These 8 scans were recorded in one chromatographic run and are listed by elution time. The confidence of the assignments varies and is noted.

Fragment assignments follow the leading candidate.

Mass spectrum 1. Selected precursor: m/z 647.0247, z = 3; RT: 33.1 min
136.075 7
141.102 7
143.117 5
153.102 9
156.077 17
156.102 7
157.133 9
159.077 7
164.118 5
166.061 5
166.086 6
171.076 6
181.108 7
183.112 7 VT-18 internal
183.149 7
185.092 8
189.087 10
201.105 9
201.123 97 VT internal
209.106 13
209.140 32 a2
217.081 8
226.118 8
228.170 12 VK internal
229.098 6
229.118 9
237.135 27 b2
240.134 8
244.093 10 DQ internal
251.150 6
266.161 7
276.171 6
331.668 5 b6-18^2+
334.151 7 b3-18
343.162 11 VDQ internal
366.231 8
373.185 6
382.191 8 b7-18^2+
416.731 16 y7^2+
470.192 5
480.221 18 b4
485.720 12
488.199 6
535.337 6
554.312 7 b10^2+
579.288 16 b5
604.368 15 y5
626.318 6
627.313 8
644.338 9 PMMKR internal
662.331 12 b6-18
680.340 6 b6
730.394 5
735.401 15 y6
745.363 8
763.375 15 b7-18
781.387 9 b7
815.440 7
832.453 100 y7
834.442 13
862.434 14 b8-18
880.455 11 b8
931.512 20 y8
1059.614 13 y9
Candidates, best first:
- HVDQVTTVKVPMMKRLG, 99%
Elemental formula: C84H147N25O23S2
Protein match: Alpha-1-antitrypsin (SERPINA1, P01009)

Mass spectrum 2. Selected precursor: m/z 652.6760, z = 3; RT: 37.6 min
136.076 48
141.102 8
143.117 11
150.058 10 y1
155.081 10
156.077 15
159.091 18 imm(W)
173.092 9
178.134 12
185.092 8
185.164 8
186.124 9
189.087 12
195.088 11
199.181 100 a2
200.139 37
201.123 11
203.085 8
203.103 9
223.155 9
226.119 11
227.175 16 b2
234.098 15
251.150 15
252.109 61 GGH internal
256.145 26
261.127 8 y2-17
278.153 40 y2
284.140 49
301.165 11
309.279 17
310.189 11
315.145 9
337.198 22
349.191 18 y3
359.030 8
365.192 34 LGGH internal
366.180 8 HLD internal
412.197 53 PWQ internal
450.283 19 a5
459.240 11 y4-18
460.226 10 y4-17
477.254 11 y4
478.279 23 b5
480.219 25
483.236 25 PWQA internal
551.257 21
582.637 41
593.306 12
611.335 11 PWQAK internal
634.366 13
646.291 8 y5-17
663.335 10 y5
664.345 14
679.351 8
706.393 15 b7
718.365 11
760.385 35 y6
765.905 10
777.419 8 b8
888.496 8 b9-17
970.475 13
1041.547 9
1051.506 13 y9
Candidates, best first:
- ILGGHLDAKGSFPWQAKM, 99%
Elemental formula: C90H138N24O23S

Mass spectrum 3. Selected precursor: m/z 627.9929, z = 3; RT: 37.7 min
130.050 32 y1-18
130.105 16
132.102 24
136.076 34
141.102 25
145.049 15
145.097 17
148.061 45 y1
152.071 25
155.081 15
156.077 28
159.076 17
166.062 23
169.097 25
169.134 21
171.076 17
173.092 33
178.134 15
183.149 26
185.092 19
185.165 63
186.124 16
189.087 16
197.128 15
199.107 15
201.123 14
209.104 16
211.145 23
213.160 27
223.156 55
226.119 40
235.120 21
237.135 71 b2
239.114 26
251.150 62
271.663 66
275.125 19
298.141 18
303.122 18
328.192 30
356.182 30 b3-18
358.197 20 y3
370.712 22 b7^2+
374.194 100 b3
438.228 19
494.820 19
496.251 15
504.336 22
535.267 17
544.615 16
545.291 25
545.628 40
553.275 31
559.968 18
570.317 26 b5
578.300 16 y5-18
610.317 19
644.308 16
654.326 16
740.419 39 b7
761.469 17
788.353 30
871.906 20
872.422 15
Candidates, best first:
- VHHPVLGMTGSGIHTPLE, 90%
Elemental formula: C83H132N24O24S
Protein match: Biotinidase (BTD, P43251)

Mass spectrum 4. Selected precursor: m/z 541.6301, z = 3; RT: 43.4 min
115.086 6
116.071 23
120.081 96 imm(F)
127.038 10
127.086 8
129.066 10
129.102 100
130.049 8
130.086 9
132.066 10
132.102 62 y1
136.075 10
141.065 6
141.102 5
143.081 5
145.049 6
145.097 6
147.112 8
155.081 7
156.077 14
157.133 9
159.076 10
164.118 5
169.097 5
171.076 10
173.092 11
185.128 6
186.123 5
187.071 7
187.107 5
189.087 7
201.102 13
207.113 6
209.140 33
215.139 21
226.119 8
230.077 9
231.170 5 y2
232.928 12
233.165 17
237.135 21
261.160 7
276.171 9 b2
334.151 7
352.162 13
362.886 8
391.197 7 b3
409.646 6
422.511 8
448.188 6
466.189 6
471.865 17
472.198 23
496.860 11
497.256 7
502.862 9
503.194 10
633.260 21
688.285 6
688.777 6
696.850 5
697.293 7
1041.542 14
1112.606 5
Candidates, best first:
- FKDLGEENFKALVL, 90%
Elemental formula: C76H119N17O22
Protein match: Albumin (ALB, P02768)

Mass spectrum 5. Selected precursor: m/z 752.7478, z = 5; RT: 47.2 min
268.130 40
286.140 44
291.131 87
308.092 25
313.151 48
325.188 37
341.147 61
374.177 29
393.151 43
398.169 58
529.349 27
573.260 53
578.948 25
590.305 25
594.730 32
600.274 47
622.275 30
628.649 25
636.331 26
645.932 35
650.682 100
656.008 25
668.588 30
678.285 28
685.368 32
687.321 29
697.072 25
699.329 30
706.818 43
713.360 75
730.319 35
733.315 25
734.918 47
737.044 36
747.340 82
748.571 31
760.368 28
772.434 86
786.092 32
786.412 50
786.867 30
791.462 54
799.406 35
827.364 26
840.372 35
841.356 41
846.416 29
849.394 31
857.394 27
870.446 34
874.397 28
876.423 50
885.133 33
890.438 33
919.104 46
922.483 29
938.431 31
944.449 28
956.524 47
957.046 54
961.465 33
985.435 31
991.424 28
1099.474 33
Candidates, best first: unknown

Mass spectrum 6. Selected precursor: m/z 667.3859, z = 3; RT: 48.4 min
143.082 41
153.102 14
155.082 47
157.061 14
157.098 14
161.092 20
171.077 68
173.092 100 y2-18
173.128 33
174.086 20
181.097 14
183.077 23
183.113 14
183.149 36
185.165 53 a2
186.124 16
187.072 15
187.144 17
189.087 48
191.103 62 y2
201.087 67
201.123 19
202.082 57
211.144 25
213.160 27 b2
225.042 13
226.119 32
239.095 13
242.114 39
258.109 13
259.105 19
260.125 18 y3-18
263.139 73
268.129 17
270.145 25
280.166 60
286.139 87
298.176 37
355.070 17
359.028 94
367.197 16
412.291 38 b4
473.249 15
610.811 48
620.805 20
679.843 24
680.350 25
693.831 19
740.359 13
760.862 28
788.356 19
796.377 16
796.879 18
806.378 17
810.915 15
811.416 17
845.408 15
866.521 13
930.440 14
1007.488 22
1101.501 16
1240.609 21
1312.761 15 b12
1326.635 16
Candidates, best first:
- VLKAPDKNVIFSPLSISTA, 90%
Elemental formula: C92H154N22O27
Protein match: Alpha-1-antichymotrypsin (SERPINA3, P01011)

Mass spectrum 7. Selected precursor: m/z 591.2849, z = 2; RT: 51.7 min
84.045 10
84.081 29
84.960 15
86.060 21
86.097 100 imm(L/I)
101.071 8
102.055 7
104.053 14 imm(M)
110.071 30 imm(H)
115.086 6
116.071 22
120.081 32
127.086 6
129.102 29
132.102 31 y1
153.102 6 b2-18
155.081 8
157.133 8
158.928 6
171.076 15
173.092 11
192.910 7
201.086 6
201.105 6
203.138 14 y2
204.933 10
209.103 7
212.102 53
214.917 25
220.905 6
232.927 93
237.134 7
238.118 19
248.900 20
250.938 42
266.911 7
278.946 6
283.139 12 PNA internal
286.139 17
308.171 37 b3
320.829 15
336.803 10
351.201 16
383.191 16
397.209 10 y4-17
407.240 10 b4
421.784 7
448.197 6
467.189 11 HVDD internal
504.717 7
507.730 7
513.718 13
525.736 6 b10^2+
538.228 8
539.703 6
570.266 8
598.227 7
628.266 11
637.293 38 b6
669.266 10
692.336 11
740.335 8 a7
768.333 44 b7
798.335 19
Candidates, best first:
- VAHVDDMPNAL, 95%
Elemental formula: C50H80N14O17S
Protein match: Hemoglobin subunit alpha (HBA1, P69905)

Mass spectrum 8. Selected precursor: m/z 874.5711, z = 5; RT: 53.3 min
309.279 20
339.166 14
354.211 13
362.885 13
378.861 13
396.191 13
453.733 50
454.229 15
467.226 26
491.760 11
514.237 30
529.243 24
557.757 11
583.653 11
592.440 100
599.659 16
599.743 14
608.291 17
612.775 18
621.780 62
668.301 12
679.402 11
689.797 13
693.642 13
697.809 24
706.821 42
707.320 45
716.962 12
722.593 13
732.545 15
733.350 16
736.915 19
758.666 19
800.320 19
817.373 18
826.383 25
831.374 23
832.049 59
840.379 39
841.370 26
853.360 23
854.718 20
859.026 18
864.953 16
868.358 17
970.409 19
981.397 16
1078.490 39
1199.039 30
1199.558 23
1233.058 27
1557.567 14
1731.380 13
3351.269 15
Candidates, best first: not identified

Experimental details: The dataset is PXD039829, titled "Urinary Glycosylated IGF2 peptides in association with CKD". Derived from Homo sapiens. The sample: material: urine; method: CE-MS/MS, Orbitrap Velos, positive mode, HCD. There was no protease digestion in this experiment.